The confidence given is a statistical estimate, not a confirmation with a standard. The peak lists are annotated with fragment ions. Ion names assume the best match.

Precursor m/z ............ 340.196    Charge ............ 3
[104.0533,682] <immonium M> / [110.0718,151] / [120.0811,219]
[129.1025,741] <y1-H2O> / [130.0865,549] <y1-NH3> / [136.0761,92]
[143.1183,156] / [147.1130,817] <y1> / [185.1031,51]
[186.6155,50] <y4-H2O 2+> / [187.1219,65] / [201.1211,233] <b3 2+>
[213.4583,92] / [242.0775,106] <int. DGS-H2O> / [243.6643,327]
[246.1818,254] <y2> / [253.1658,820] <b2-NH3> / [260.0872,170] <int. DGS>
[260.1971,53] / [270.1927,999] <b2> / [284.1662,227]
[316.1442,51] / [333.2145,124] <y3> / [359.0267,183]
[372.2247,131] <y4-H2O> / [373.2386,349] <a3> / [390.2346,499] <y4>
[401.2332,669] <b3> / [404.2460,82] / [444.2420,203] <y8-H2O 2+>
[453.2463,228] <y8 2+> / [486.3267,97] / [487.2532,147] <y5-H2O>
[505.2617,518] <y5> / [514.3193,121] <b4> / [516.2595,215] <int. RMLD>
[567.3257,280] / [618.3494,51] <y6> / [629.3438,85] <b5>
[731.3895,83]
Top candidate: IRMLDGSVK
Probability: 99%
Formula: C43H79N13O13S
Calculated monoisotopic mass: 1017.5641 Da
Share of listed intensity explained: 80%
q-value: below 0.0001
Source protein: Talin-2 (Tln2, Q71LX4)
Residues: 92-100
Organism: Mus musculus
Measured neutral mass: 1017.566 Da
Order not shown by the fragments: none

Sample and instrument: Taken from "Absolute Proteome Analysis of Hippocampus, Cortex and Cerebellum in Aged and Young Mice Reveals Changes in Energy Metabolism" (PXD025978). Organism(s): Mus musculus. Conditions of this sample: strain: C57BL/10J; extract: SDS lysate, MED FASP LysC and trypsin digest. The protease here was trypsin. How were the spectra acquired? On Q Exactive HF, using HCD.